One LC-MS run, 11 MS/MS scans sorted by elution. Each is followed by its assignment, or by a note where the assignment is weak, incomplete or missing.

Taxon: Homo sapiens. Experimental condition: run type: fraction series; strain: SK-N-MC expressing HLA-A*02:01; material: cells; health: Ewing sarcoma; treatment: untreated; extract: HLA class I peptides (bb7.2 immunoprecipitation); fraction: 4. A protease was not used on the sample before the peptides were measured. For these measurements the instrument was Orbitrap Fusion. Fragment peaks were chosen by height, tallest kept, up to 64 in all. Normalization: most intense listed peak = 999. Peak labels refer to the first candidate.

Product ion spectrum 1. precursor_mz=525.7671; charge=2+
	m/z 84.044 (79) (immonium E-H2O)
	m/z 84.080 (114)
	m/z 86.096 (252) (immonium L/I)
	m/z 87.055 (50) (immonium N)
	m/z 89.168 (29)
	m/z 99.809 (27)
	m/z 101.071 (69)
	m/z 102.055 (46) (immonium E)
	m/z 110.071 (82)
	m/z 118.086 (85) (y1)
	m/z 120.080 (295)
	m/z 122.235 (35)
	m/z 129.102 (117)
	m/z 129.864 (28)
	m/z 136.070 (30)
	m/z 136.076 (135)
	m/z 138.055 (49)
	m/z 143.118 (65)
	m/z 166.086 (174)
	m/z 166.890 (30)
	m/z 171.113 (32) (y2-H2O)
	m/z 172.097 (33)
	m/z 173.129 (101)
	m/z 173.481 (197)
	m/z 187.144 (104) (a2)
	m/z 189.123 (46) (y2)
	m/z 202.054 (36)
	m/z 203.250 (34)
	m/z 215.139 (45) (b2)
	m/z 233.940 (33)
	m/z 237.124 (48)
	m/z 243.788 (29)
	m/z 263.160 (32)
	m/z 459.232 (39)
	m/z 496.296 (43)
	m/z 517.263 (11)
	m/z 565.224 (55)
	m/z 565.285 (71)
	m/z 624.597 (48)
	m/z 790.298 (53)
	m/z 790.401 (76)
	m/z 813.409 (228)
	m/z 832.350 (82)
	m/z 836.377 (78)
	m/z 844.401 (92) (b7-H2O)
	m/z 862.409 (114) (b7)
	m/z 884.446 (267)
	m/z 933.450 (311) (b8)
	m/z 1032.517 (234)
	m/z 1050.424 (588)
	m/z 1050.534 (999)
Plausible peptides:
1. TIRNTEM[Oxidation]AV | low

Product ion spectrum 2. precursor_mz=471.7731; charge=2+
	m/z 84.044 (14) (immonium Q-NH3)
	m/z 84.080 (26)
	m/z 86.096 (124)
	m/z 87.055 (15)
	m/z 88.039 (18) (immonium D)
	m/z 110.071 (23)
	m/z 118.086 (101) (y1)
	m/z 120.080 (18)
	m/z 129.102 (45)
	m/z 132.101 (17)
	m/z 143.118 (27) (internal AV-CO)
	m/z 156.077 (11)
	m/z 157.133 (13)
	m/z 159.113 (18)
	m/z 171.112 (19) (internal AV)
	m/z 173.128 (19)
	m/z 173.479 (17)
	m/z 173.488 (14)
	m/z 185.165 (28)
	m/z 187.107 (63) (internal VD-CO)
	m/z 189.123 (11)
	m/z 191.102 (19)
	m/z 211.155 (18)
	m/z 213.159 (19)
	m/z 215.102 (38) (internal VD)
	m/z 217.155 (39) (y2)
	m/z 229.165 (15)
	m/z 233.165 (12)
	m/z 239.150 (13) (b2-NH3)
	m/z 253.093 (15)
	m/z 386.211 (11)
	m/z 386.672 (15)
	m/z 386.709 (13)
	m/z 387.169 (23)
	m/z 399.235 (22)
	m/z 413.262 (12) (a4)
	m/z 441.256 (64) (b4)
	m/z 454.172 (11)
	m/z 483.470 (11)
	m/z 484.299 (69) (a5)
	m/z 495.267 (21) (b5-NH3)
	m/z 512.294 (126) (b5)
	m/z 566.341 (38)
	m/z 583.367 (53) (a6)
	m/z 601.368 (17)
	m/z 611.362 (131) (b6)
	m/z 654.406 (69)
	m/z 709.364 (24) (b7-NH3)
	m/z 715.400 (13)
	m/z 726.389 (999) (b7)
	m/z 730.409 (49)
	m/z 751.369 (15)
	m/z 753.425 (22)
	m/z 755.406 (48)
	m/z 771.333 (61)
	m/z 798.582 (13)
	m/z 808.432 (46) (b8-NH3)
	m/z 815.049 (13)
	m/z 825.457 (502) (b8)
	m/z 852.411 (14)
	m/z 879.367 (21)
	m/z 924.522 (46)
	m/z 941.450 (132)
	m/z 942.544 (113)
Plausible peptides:
1. RVGQAVDVV | fairly high
PTMs: none
Intensity explained: 65%
Protein match: 26S proteasome non-ATPase regulatory subunit 2 (PSMD2, Q13200)
Location: 845-853
Residues whose order the peaks leave open: R1-Q4

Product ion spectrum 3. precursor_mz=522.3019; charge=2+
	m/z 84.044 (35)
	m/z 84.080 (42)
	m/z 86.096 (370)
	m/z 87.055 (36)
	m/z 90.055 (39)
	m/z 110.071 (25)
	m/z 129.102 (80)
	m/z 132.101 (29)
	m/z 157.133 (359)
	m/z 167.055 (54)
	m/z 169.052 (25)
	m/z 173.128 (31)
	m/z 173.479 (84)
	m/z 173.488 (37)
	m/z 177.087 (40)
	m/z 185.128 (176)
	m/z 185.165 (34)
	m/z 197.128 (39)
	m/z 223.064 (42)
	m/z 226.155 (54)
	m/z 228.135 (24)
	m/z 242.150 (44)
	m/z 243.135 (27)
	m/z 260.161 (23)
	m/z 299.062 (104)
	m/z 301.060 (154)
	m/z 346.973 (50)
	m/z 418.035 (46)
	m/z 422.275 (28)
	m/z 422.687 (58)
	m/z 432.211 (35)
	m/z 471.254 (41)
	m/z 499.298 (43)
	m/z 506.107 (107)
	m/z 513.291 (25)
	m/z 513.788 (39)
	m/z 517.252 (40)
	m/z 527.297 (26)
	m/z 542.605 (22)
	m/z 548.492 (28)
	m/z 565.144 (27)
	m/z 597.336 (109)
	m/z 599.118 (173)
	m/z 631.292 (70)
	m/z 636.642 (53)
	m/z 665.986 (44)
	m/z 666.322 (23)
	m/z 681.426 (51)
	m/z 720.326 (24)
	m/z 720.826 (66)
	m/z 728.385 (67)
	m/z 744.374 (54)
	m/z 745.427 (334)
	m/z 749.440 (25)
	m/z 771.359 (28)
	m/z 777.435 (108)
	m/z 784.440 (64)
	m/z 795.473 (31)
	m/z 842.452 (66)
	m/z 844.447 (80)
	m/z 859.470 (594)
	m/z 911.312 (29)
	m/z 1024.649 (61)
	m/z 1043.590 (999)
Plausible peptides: no reliable match

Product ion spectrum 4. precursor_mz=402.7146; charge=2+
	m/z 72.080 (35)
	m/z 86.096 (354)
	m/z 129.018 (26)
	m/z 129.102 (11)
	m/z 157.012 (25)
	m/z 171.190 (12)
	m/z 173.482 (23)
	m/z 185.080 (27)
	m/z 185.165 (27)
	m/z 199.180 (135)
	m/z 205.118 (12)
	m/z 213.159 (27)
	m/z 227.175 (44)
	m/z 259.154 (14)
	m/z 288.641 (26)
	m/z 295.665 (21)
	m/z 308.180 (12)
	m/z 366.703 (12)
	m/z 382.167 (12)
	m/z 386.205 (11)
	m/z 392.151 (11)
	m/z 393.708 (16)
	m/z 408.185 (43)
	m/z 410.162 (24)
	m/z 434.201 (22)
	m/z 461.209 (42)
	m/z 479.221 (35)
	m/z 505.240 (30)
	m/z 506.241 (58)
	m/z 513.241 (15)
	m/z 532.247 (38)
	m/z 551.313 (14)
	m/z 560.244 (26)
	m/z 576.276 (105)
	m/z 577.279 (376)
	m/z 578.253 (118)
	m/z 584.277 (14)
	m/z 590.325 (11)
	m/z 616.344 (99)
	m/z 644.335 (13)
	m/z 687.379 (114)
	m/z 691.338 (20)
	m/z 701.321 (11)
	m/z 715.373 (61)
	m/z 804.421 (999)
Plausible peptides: no peptide assigned

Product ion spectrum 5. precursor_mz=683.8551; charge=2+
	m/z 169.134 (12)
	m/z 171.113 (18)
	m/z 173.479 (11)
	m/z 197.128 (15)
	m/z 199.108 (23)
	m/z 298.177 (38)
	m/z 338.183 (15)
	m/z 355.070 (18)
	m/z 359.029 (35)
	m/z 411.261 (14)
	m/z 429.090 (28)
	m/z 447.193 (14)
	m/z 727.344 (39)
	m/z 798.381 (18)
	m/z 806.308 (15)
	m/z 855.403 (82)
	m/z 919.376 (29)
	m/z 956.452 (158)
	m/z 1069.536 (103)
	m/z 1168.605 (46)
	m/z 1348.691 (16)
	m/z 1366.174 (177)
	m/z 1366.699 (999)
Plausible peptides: none found

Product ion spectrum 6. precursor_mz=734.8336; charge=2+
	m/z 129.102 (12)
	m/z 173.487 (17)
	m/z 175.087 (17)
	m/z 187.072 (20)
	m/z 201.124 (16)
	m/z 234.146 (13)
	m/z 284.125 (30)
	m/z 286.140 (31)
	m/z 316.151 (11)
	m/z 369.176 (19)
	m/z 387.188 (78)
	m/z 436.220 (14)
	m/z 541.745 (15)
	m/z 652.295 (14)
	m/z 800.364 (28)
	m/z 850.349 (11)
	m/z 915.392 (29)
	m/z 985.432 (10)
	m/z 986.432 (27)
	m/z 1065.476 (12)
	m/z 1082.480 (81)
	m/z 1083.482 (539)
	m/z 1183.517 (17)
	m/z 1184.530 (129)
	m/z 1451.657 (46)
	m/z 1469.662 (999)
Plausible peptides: unidentified

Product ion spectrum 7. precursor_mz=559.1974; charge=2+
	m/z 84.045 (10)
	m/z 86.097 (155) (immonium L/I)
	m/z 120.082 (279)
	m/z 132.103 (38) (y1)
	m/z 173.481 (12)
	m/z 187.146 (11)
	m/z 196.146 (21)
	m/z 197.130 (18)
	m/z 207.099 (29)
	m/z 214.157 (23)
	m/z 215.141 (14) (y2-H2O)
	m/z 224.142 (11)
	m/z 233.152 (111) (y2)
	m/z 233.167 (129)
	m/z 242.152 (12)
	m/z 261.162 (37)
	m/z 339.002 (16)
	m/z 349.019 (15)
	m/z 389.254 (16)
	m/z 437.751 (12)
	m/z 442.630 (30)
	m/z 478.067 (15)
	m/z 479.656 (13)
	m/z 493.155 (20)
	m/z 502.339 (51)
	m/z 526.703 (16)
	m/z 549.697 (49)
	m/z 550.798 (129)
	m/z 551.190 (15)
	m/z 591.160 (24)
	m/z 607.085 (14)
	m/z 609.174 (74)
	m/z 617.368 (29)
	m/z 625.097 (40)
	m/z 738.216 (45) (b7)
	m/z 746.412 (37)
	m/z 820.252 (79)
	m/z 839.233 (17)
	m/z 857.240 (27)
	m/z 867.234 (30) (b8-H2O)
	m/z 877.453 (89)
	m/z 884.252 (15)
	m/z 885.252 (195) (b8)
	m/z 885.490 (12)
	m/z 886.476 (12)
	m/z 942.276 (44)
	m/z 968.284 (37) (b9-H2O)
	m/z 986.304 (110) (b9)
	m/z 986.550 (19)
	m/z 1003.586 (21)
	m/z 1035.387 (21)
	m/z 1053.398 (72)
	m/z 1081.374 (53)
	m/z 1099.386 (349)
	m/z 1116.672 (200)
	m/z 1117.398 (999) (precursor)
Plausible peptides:
1. DDCDSCVM[Oxidation]TL | low
Likely also present: QIMEDLRTL [z=2] - b2 (242.152), y3 (389.254), y4 (502.339), y5 (617.368), y6 (746.412), y7 (877.453)

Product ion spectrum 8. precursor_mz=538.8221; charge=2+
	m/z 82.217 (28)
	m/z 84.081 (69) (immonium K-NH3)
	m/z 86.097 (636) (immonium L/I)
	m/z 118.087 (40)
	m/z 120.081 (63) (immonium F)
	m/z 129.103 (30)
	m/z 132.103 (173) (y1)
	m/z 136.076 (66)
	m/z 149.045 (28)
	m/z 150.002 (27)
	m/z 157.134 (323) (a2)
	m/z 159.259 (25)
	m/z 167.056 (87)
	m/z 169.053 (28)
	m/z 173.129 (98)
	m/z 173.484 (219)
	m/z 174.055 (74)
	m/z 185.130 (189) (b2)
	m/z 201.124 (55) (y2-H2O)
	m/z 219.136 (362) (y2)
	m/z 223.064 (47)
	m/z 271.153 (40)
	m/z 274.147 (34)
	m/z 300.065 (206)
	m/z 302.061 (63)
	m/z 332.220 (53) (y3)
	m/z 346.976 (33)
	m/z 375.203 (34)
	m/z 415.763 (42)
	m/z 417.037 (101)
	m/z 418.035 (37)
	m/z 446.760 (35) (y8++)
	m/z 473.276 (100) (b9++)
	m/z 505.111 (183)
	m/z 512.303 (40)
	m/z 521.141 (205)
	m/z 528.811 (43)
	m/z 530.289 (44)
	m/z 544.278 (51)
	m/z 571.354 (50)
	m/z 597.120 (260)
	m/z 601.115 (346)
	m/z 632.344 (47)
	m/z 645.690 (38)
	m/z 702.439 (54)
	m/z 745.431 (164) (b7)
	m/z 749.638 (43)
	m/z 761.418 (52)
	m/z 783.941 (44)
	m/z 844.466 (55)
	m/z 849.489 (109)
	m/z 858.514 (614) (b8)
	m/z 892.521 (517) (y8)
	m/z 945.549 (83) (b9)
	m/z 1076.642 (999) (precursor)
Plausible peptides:
1. ALPFTKSLSL | fairly high
PTMs: none
Intensity explained: 59%
Protein match: Protein GPR107 (GPR107, Q5VW38)
Location: 300-309
Residues whose order the peaks leave open: A1-L2, P3-S7

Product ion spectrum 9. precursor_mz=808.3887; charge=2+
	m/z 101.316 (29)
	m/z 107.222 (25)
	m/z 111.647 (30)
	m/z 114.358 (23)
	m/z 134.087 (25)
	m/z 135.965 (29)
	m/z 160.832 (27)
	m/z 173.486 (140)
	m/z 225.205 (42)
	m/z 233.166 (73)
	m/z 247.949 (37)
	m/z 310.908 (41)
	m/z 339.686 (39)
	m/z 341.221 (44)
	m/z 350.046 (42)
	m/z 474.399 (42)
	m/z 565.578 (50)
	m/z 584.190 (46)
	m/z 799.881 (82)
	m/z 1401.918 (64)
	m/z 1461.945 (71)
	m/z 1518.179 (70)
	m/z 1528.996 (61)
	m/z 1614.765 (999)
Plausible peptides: no reliable match

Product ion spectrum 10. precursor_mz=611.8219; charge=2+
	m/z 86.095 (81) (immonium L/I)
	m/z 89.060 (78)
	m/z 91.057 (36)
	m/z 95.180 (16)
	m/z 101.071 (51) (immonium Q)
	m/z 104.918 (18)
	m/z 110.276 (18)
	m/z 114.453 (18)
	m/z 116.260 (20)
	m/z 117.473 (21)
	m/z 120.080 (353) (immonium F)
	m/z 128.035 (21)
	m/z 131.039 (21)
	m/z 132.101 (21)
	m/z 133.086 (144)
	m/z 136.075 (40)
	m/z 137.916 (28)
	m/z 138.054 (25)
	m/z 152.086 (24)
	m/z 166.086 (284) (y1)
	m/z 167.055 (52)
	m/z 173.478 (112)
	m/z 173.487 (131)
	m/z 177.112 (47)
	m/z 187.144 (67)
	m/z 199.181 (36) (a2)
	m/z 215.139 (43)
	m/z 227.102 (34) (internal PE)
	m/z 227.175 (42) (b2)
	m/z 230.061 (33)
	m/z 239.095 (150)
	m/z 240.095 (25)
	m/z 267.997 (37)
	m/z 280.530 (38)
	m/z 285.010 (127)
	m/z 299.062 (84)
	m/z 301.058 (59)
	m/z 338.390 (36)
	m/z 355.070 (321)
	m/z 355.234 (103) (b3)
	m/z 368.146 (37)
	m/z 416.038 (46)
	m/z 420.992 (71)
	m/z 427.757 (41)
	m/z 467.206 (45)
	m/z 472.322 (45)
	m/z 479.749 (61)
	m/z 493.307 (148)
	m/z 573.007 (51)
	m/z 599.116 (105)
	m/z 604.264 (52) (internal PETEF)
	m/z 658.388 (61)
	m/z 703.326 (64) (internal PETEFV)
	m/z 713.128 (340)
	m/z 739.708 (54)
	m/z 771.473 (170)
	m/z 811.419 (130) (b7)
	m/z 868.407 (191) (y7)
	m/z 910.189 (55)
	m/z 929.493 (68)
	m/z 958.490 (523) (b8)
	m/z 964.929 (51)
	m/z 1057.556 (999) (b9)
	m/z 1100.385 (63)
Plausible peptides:
1. ILQPETEFVF | fairly high
PTMs: none
Intensity explained: 46%
Protein match: Dysbindin domain-containing protein 2 (DBNDD2, Q9BQY9)
Location: 124-133
Residues whose order the peaks leave open: P4-E7

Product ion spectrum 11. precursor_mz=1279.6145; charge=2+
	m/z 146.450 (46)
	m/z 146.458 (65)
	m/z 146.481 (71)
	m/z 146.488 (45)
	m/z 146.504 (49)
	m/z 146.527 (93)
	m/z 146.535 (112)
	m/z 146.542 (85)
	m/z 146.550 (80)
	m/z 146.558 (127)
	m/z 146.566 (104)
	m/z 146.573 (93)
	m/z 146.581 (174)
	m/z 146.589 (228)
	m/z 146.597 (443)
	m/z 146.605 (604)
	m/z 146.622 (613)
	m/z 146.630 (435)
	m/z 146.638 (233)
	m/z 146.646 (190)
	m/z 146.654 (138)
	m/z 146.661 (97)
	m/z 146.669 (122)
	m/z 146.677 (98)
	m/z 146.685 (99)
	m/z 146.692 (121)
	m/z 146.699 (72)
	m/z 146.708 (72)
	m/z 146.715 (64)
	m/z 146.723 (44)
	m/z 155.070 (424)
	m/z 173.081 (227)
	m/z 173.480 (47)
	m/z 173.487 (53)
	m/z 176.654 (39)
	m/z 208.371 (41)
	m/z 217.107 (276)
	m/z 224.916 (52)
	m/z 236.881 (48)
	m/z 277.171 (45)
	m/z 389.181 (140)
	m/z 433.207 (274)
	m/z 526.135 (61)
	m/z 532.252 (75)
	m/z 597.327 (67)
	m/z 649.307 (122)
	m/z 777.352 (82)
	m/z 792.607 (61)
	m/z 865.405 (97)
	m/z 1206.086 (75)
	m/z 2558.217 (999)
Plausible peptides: unidentified